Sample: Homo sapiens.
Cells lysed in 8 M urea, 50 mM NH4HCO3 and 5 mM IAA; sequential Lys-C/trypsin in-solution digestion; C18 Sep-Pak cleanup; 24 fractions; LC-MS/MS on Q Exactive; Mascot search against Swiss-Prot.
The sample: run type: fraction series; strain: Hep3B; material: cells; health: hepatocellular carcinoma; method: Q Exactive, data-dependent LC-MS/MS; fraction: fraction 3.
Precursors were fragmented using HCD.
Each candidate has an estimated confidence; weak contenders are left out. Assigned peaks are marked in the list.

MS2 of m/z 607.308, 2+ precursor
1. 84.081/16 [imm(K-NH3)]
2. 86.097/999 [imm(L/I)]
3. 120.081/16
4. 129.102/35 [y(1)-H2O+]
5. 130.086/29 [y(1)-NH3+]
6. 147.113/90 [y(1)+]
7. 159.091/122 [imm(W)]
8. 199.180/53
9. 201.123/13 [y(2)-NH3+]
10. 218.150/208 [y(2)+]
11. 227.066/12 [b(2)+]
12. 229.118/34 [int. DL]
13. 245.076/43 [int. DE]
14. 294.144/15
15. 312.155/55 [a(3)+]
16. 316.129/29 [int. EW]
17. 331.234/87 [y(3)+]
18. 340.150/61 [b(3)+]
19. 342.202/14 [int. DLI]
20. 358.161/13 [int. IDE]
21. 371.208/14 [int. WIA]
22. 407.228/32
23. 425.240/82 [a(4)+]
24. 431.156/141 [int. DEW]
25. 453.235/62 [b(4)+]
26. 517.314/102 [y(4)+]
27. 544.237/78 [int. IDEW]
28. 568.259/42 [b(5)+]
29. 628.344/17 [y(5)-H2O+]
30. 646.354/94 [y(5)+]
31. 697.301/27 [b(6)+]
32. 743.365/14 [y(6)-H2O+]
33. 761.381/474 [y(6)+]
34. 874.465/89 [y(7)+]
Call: [Gln->pyro-Glu]-QDLIDEWIAK, probability 99%
PTMs: cyclisation to pyroglutamate on the N-terminus
Molecular formula: C56H84N12O18
Protein match: Histone acetyltransferase KAT7 (KAT7, O95251)
Neutral mass: 1212.601 Da